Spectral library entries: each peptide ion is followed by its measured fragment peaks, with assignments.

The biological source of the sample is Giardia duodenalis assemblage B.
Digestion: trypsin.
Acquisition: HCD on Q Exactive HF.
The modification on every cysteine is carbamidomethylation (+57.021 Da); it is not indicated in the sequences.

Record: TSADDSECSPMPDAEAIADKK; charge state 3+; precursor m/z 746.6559
-----
159.076;6 = int. SA
159.091;11
161.092;34 = a2
171.076;27 = b2-H2O
175.119;13
185.091;8 = int. SP
186.087;18
189.087;30 = b2
199.071;7
201.106;13 = int. PM-CO
213.087;12 = int. PD
215.139;10
229.100;8 = int. PM
242.113;19 = b3-H2O
258.109;13
275.207;23 = y2
283.141;6
284.123;8 = int. PDA
299.171;10
302.339;11
325.186;10
343.197;6
345.224;6
353.182;7
357.250;9
390.234;7 = y3
413.167;9 = int. PDAE
422.653;7
461.273;20 = y4
484.205;8 = int. PDAEA
529.280;29 = y10²⁺
574.356;11 = y5
597.286;7 = int. PDAEAI
643.325;8 = y12²⁺
645.397;16 = y6
650.377;13
688.242;6 = b7-H2O
703.330;8
737.356;7
766.854;6 = y14²⁺
774.436;10 = y7
783.348;14
832.380;11
845.474;21 = y8
911.438;8
917.285;8
922.466;14
923.457;6
935.304;16 = b9-H2O
945.457;6
953.321;10 = b9
960.505;14 = y9
989.916;6 = y18²⁺
993.508;23
994.495;8
1025.446;6 = y19²⁺
1025.933;6
1057.552;100 = y10
1104.528;10
1121.566;13
1188.594;9 = y11
1204.556;13
1285.643;44 = y12
1372.685;13 = y13
-----
Probability correct: 99%